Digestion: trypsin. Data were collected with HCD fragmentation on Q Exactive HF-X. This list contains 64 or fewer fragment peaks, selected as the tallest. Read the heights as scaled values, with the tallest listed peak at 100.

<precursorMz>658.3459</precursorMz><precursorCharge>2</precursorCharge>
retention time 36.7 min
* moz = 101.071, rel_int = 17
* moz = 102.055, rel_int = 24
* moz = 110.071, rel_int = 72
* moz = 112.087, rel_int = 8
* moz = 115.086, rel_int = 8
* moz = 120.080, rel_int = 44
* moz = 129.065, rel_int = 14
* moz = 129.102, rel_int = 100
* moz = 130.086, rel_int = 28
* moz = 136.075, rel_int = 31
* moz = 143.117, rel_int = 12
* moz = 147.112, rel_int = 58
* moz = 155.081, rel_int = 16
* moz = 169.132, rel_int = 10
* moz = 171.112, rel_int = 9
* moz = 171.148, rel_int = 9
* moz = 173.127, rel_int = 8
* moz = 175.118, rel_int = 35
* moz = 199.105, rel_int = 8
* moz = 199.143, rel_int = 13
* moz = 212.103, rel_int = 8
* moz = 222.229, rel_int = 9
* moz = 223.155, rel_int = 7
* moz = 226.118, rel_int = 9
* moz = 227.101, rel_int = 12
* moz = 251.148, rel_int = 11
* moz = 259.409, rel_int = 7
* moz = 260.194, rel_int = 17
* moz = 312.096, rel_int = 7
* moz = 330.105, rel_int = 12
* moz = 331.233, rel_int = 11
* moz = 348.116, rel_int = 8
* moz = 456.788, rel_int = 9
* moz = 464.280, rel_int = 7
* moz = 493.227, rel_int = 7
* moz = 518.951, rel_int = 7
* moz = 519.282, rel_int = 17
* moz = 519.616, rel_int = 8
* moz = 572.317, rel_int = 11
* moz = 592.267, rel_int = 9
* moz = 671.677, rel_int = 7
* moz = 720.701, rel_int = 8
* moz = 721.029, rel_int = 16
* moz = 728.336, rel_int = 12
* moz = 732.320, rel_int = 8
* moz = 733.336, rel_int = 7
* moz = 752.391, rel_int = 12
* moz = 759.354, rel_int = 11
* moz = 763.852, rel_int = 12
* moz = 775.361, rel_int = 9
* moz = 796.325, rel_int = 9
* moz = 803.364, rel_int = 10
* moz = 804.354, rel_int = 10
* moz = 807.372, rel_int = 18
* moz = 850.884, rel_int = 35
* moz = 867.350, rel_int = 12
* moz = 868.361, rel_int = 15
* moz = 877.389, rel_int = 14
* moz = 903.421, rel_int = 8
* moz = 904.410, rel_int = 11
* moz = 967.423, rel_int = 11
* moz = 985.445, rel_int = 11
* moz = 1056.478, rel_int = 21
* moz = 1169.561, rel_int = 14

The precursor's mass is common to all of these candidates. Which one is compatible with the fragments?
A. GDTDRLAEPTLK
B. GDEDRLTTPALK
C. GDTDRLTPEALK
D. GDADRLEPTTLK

The answer is C. Matched b and y fragment ions: 6 for A, 8 for B, 10 for C and 5 for D.

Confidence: 99%
Ion assignments: 102.055: immonium E, 112.087: immonium R-NH3, 129.102: y1-H2O, 130.086: y1-NH3, 147.112: y1, 260.194: y2, 331.233: y3, 464.280: y8++, 493.227: b9++, 572.317: y10++, 759.354: b7, 967.423: b9-H2O, 985.445: b9, 1056.478: b10, 1169.561: b11